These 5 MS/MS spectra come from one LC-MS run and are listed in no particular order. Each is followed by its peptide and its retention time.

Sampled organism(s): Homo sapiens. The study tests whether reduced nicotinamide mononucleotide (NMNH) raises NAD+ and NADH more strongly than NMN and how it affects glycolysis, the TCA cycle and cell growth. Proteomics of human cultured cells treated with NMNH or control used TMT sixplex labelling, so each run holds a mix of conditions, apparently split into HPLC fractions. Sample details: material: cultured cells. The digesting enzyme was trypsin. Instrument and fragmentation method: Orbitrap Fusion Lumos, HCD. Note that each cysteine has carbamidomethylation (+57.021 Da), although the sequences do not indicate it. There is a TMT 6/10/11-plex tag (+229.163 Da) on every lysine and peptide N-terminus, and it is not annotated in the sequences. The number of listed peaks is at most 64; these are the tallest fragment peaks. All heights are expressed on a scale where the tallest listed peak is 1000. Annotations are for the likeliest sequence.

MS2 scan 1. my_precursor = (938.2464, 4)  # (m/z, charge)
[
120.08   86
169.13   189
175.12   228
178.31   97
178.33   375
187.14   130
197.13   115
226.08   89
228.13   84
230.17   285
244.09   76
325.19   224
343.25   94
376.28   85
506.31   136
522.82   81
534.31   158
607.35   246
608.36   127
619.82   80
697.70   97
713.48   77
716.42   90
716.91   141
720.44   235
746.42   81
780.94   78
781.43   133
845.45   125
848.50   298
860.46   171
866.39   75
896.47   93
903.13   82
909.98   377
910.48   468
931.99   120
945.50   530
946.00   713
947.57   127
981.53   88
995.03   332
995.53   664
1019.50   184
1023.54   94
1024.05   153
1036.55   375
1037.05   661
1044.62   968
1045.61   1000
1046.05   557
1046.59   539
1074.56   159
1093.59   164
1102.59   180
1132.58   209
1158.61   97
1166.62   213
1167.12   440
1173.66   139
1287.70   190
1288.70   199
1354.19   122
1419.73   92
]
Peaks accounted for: 120.08 = imm(F), 169.13 = internal PV-CO, 175.12 = y1, 197.13 = internal PV, 226.08 = internal NE-H2O, 228.13 = internal VQ, 230.17 = whole tag, 244.09 = internal NE, 325.19 = internal PVQ, 343.25 = b1, 506.31 = y4, 522.82 = y9++, 607.35 = y5, 716.42 = b9++, 716.91 = b9++ 13C, 720.44 = y6, 746.42 = b5, 780.94 = b10++, 845.45 = b11++, 848.50 = y7, 860.46 = b6, 909.98 = b12++, 910.48 = b12++ 13C, 945.50 = b13++, 946.00 = b13++ 13C, 947.57 = y8, 995.03 = b14++, 995.53 = b14++ 13C, 1036.55 = b15-H2O++, 1037.05 = b15-NH3++, 1044.62 = y9, 1074.56 = b8, 1093.59 = b16-NH3++, 1166.62 = b17++, 1167.12 = b17++ 13C, 1173.66 = y10, 1287.70 = y11, 1288.70 = y11 13C
Likeliest peptide: LSQTSNVDKEEEAVTIEMNEPVQLTFALR - secure
Elution time: 92.2 minutes

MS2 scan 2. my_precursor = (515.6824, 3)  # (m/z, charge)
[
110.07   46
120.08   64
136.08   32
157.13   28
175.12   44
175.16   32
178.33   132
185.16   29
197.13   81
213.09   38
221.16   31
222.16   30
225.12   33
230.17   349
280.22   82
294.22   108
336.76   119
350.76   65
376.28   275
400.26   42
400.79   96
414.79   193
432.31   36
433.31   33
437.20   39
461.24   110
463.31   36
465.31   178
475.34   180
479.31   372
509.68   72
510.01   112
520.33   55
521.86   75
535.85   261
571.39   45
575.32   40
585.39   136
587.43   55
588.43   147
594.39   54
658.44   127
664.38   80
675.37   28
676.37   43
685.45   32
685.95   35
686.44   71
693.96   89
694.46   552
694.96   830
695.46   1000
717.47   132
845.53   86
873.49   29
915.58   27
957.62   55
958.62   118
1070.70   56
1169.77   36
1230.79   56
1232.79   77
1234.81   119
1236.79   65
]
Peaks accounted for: 230.17 = whole tag, 294.22 = b1++, 350.76 = b2++, 376.28 = y1, 414.79 = b3++, 475.34 = y2, 479.31 = b4++, 509.68 = precursor-H2O+++, 510.01 = precursor-NH3+++, 535.85 = b5++, 585.39 = b6++, 587.43 = b1, 588.43 = y3, 717.47 = y4, 845.53 = y5, 957.62 = b4, 958.62 = y6, 1070.70 = b5, 1169.77 = b6
Likeliest peptide: KLQELVK - secure
Elution time: 44.2 minutes

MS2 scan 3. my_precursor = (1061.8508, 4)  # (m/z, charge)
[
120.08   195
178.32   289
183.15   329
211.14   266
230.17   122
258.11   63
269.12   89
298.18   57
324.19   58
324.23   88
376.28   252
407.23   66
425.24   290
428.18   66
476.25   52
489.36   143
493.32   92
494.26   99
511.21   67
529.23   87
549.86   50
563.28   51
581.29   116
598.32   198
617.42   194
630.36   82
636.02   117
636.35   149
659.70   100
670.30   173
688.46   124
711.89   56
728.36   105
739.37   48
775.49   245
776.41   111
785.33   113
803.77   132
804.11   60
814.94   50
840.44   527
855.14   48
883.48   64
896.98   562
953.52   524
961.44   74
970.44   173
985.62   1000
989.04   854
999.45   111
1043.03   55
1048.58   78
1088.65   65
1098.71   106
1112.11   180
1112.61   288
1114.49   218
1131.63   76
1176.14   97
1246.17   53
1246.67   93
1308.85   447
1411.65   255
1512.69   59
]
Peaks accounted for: 120.08 = imm(F), 183.15 = internal PI-CO, 211.14 = internal PI, 230.17 = whole tag, 258.11 = internal EQ, 298.18 = internal PIS, 324.23 = internal PII, 376.28 = y1, 489.36 = y2, 493.32 = y7++, 549.86 = y8++, 617.42 = y3, 630.36 = b7++, 688.46 = y4, 711.89 = b8++, 775.49 = y5, 776.41 = b9++, 840.44 = b10++, 896.98 = b11++, 953.52 = b12++, 985.62 = y7, 989.04 = b13++, 1098.71 = y8, 1112.11 = b15++, 1112.61 = b15++ 13C, 1131.63 = b6, 1176.14 = b16++, 1246.17 = b18-H2O++, 1246.67 = b18-NH3++, 1308.85 = y10
Likeliest peptide: ESQAKEQYEQILAFVQGTVAEGAPIIPISAQLK - secure
Elution time: 106.3 minutes

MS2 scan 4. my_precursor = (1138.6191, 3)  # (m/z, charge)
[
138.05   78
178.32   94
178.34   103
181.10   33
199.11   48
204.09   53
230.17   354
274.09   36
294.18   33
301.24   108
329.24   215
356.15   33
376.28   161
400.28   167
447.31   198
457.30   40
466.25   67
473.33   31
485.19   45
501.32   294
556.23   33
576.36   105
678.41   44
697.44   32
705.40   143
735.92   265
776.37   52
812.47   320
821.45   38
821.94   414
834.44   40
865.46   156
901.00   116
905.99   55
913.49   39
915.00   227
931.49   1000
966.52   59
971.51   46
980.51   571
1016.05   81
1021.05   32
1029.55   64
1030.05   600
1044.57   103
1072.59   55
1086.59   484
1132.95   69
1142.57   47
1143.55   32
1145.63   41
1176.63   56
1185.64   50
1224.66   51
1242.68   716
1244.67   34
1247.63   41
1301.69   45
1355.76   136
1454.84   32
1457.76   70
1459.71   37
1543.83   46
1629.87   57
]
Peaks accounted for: 181.10 = internal TP-H2O, 199.11 = internal TP, 230.17 = whole tag, 301.24 = a1, 329.24 = b1, 356.15 = internal PEE, 376.28 = y1, 400.28 = b2, 447.31 = y2, 466.25 = y6++, 473.33 = a3, 485.19 = internal PEEE, 501.32 = b3, 556.23 = internal PEEEA, 576.36 = y3, 678.41 = b8++, 697.44 = b5, 705.40 = y4, 735.92 = b9++, 812.47 = b6, 821.94 = b11++, 834.44 = y5, 865.46 = b12++, 905.99 = b13-H2O++, 915.00 = b13++, 931.49 = y6, 971.51 = b14-H2O++, 980.51 = b14++, 1021.05 = b15-H2O++, 1030.05 = b15++, 1044.57 = y7, 1086.59 = b16++, 1132.95 = precursor-NH3+++, 1145.63 = y8, 1176.63 = b18-H2O++, 1185.64 = b18++, 1224.66 = y9-H2O, 1242.68 = y9, 1301.69 = y19++, 1355.76 = y10, 1454.84 = y11
Likeliest peptide: VATPVDWKDGDSVMVLPTIPEEEAK - secure
Elution time: 89.4 minutes

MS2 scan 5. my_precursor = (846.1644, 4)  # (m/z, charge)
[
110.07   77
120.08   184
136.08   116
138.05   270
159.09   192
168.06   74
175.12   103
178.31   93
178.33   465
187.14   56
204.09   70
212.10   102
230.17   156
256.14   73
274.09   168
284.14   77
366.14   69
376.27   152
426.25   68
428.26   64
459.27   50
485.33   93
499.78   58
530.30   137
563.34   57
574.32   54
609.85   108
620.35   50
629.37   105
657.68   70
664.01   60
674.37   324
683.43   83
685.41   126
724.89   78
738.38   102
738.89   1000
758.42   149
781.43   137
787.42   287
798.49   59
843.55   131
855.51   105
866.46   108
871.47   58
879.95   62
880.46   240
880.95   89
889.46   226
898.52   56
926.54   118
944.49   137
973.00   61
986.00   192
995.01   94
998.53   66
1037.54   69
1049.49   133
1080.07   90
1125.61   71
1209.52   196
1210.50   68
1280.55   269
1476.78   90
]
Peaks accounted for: 159.09 = imm(W), 175.12 = y1, 230.17 = whole tag, 256.14 = internal PW-CO, 284.14 = internal PW, 459.27 = y4, 530.30 = y5, 609.85 = b6++, 629.37 = y6, 674.37 = b7++, 738.89 = b8++, 758.42 = y7, 787.42 = b9++, 880.46 = b10++, 889.46 = y8, 944.49 = b11++, 986.00 = b12-H2O++, 995.01 = b12++, 1049.49 = y9, 1209.52 = y10, 1280.55 = y11, 1476.78 = b8
Likeliest peptide: KWWMGAEEPWQTLACCMEVANAVR - secure
Elution time: 98.4 minutes